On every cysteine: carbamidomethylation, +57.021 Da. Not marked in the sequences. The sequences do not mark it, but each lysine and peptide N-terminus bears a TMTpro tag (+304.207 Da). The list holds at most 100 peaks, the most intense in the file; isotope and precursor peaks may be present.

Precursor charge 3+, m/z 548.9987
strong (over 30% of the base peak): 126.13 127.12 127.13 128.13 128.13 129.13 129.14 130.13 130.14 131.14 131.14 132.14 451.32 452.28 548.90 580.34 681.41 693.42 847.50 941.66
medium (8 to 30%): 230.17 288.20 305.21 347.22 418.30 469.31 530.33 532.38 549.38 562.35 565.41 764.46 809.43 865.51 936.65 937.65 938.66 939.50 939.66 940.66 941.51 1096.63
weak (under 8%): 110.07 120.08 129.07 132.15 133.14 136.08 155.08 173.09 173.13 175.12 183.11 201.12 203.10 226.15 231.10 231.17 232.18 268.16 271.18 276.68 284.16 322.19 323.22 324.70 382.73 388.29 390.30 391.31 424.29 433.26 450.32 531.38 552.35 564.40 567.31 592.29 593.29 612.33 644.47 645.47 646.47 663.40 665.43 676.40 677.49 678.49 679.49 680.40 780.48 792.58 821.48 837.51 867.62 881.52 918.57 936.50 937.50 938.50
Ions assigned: 451.32 = y1, 681.41 = y3, 780.48 = y4, 881.52 = y5, 452.28 = b1, 580.34 = b2, 693.42 = b3, 764.46 = b4, 865.51 = b5, 562.35 = y2-H2O, 663.40 = y3-H2O, 676.40 = b3-NH3, 847.50 = b5-H2O, 424.29 = a1, 552.35 = a2, 665.43 = a3, 837.51 = a5, 155.08 = AT-H2O internal, 173.09 = AT internal, 173.13 = TV-CO internal, 183.11 = TV-H2O internal, 201.12 = TV internal, 203.10 = TE-CO internal, 231.10 = TE internal, 120.08 = Imm-F, 305.21 = cleaved tag, 126.13 = reporter, 127.12 = reporter, 127.13 = reporter, 128.13 = reporter, 128.13 = reporter, 129.13 = reporter, 129.14 = reporter, 130.13 = reporter, 130.14 = reporter, 131.14 = reporter, 131.14 = reporter, 132.14 = reporter, 132.15 = reporter, 133.14 = reporter
Peptide: FQIATVTEK, 0.99
Modifications: only the fixed ones
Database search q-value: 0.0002
Taxon: Mus musculus
Order not fixed by the main ion series: T7-E8

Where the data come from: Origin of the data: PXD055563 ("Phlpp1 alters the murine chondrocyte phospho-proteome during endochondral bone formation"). The sample material stems from Mus musculus. Digestion enzyme: trypsin. The mass spectrometer used for acquisition was Orbitrap Fusion Lumos.